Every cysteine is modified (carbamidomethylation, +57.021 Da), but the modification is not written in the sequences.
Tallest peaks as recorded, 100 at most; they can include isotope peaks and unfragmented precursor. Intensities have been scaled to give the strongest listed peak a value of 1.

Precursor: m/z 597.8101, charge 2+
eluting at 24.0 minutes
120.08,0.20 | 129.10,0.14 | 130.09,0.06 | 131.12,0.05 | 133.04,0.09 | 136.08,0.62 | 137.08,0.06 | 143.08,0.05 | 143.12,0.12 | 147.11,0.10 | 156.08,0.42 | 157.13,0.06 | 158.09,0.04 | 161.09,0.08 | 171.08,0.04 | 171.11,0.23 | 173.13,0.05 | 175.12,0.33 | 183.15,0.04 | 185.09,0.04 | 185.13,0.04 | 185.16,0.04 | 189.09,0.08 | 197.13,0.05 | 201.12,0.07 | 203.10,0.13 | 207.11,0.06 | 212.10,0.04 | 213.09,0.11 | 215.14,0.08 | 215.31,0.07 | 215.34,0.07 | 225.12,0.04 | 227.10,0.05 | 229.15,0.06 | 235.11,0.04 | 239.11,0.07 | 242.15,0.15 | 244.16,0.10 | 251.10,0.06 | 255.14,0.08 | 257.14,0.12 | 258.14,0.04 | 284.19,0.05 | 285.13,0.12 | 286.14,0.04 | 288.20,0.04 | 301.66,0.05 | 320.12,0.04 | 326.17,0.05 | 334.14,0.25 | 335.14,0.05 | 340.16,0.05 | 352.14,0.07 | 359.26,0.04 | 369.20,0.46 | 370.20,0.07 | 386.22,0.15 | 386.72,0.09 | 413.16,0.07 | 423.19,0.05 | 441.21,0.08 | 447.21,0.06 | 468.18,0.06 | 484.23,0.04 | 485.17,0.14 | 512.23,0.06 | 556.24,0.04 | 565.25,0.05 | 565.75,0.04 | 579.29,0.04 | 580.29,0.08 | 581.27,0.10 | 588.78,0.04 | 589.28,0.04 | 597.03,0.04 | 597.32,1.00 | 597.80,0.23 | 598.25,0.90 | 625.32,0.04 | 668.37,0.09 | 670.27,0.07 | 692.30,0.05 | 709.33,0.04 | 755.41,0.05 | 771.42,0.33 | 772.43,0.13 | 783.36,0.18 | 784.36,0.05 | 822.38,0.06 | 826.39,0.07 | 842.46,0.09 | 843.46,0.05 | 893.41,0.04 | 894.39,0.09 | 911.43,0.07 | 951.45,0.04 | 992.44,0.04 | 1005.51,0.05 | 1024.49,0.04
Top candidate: VAIQLNDTHPS, fairly confident, 90%
Elemental formula: C51H83N15O18; Calculated monoisotopic mass: 1193.6041 Da; Precursor mass error: +1.3 ppm; Intensity explained: 13%; Precursor neutral mass: 1193.606 Da
Marked peaks:
ion	m/z
a(2)	143.12
b(2)	171.11
y(2)-H2O	185.09
y(2)	203.10
b(3)	284.19
y(3)	340.16
y(4)-H2O	423.19
y(4)	441.21
y(8)-H2O^2	447.21
y(5)	556.24
y(6)	670.27
y(7)	783.36
y(7) iso1	784.36
y(8)-H2O	893.41
y(8)-NH3	894.39
y(8)	911.43
y(9)	1024.49

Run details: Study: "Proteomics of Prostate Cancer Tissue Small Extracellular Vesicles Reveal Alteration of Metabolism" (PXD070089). Sample organism: Mus musculus. Recorded for this sample: material: prostate tissue small extracellular vesicles; extract: ultracentrifugation with iodixanol density cushion. Digestion: trypsin. Spectra from Q Exactive HF, fragmentation method HCD.